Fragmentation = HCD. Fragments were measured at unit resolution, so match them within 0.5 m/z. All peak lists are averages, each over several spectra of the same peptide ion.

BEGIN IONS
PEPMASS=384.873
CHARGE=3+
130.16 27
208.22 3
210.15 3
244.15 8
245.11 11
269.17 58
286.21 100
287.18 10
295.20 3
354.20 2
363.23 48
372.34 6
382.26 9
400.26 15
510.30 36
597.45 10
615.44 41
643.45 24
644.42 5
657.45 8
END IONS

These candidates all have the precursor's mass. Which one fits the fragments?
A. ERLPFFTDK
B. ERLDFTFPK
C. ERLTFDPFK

Chosen: A (ERLPFFTDK). Matched b and y ions: 5 for A, 2 for B and 1 for C.

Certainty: 0.99
Marked peaks: 130.16 [y1-NH3], 244.15 [y2-H2O], 245.11 [y2-NH3], 269.17 [b2-NH3], 286.21 [b2], 363.23 [y3], 382.26 [b3-NH3], 510.30 [y4], 643.45 [b5], 644.42 [b5 iso1], 657.45 [y5]